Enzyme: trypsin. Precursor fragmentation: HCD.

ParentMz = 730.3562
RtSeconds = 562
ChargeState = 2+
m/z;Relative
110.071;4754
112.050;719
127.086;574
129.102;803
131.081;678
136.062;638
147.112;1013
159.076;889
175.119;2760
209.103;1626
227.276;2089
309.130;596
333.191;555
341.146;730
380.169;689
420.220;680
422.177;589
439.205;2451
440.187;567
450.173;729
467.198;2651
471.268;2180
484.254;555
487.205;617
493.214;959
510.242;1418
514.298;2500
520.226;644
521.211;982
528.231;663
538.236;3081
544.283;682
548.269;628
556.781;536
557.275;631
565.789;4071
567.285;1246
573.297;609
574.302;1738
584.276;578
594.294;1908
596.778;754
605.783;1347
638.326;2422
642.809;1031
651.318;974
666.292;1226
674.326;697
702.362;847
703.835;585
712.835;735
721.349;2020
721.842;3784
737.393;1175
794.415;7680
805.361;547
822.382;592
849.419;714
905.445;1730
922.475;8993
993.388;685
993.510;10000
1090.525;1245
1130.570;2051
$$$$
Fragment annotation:
y1 175.119
y3 333.191
y4 420.220
y5 567.285
y6 638.326
y7 737.393
y8 794.415
y9 922.475
y10 993.510
y11 1130.570
y11^2+ 565.789
y13^2+ 651.318
b2 159.076
b5 467.198
b6 538.236
b7 666.292
b9 822.382
y9-NH3 905.445
y11-H2O^2+ 556.781
y11-NH3^2+ 557.275
y13-NH3^2+ 642.809
b5-NH3 450.173
b6-H2O 520.226
b6-NH3 521.211
b9-NH3 805.361
a2 131.081
a5 439.205
a6 510.242
precursor-H2O^2+ 721.349
precursor-NH3^2+ 721.842
internal HA 209.103
internal GNH 309.130
internal AGNH 380.169
imm. H 110.071
Putative peptide: SAGNHAQGVAFSSAR [near certain, 99%]
Formula: C60H94N22O21 | Share of listed intensity explained: 72% | Termini: one end was not made by the enzyme | Order taken from the database: S1-A2, G3-N4, S13-A14